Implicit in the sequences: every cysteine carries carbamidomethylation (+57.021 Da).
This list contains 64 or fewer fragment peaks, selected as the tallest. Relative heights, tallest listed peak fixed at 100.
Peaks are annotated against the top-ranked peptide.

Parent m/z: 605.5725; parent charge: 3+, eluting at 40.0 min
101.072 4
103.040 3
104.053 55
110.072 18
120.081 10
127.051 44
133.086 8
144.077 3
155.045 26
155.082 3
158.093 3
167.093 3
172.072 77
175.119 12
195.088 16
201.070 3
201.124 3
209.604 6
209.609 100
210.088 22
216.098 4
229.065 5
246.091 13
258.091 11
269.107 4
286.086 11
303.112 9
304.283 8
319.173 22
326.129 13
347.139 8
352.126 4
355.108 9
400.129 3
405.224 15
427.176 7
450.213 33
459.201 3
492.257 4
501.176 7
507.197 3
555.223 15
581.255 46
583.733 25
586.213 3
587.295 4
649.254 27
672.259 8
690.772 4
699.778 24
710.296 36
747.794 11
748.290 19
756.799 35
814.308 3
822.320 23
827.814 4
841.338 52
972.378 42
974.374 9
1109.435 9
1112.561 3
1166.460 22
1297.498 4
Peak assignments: y1 (175.119) | y3 (319.173) | y4 (450.213) | y5 (581.255) | y6 (710.296) | y7 (841.338) | y8 (972.378) | y9 (1109.435) | y9++ (555.223) | y10 (1166.460) | y10++ (583.733) | y11 (1297.498) | y12++ (699.778) | y13++ (756.799) | y14++ (822.320) | b2 (172.072) | b3 (303.112) | b9 (974.374) | y1-NH3 (158.093) | y6-NH3++ (347.139) | y12-H2O++ (690.772) | y13-H2O++ (747.794) | y13-NH3++ (748.290) | b2-NH3 (155.045) | b3-NH3 (286.086) | b4-NH3 (400.129) | b5-NH3 (501.176) | a2 (144.077) | int. GH-CO (167.093) | int. GH (195.088) | int. NT (216.098) | int. NM (246.091) | int. HM (269.107) | int. MGH (326.129) | int. TMGH (427.176) | imm. M (104.053) | imm. H (110.072)
Leading candidate: GNMNTMGHMMEMMGSR (confidence 0.99)
Modified residues: none
Formula: C68H115N23O23S6
Precursor error: +5.3 ppm
Protein match: Cyclic AMP-responsive element-binding protein 5 (CREB5, Q02930)
Observed mass: 1813.696 Da

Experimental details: Sample origin: Homo sapiens. Recorded for this sample: strain: U2OS; material: cells; extract: SUMO-modified peptides enriched; method: Q Exactive HF, fractionated; fraction: fraction 5. The technique used to fragment the peptides was HCD.